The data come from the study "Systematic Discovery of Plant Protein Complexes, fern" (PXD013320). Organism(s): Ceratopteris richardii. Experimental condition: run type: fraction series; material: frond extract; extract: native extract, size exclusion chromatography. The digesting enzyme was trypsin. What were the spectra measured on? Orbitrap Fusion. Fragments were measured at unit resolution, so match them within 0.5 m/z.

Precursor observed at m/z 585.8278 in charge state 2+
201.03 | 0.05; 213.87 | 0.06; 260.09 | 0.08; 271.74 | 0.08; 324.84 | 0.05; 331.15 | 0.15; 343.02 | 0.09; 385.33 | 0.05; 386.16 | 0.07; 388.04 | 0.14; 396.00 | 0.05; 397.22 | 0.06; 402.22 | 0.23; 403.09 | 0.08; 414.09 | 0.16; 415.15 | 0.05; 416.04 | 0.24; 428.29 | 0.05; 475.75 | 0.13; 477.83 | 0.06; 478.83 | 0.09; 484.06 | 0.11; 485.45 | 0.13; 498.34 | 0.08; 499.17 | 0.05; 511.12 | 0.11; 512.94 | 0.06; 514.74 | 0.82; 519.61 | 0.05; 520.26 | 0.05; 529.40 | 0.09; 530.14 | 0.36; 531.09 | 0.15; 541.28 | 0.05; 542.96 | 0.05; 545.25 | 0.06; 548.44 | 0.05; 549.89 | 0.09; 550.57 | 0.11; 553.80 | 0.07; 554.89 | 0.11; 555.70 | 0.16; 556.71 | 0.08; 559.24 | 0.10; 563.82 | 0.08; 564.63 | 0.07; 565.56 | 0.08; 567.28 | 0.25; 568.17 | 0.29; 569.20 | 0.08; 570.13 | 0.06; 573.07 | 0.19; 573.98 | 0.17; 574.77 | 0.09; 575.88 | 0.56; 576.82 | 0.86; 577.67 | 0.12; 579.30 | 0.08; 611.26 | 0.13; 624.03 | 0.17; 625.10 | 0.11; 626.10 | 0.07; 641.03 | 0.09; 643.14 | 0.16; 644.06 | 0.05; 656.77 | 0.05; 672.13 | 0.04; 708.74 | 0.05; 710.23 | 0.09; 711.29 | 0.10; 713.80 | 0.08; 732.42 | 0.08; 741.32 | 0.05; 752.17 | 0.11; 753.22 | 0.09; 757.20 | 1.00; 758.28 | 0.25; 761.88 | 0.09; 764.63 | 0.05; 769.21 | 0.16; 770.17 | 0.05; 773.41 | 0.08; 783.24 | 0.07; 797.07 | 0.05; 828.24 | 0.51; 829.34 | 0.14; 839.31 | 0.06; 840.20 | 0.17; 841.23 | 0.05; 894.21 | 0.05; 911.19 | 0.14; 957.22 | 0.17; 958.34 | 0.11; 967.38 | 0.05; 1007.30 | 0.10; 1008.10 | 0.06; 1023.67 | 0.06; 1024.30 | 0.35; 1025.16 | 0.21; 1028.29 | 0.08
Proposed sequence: AAAEANLQAAIK - almost certain
Modified residues: none
Precursor error: +0.5 ppm
Share of listed intensity explained: 50%
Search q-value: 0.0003
Source protein: Alanine--tRNA ligase (KP509_17G026800, A0A8T2SWV6)
Location: 824-835
Organism: Ceratopteris richardii
Peak identities:
- 260.09: y2
- 331.15: y3
- 530.14: y5
- 643.14: y6
- 757.20: y7
- 828.24: y8
- 957.22: y9
- 1028.29: y10
- 514.74: y10++
- 213.87: b3
- 343.02: b4
- 414.09: b5
- 641.03: b7
- 769.21: b8
- 840.20: b9
- 911.19: b10
- 1024.30: b11
- 324.84: b4-H2O
- 396.00: b5-H2O
- 752.17: b8-NH3
- 894.21: b10-NH3
- 1007.30: b11-NH3
- 576.82: prec-H2O++
- 415.15: b5 isotope
- 531.09: y5 isotope
- 644.06: y6 isotope
- 758.28: y7 isotope
- 770.17: b8 isotope
- 829.34: y8 isotope
- 841.23: b9 isotope
- 958.34: y9 isotope
- 1025.16: b11 isotope